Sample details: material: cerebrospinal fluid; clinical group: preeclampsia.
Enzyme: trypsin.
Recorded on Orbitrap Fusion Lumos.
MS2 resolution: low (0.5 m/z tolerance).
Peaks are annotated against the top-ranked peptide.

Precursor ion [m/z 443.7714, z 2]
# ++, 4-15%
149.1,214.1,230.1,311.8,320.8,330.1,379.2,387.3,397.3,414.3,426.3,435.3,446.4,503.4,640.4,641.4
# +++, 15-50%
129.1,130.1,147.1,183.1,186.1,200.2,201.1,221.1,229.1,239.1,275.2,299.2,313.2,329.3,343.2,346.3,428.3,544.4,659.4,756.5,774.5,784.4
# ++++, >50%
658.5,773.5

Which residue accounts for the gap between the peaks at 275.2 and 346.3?
gap=71.1; residue=alanine (A); residue mass=71.0

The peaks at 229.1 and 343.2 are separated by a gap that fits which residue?
Observed 114.1, residue mass 114.0, matched to asparagine (N).

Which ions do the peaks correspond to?
y1-H2O+ = 129.1 | y1+ = 147.1 | a2+ = 201.1 | b2+ = 229.1 | y2+ = 275.2 | b3+ = 343.2 | y3+ = 346.3 | y7++ = 387.3 | a4+ = 414.3 | y4-NH3+ = 428.3 | y5+ = 544.4 | y6-NH3+ = 641.4 | y6+ = 658.5 | y6+ isotope = 659.4 | y7-NH3+ = 756.5 | y7+ = 773.5 | y7+ isotope = 774.5

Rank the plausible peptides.
LDNVVAKK (99%)

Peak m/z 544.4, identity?
The peak at m/z 544.4 comes from y5+, that is, the last 5 residues (VVAKK), charge 1+.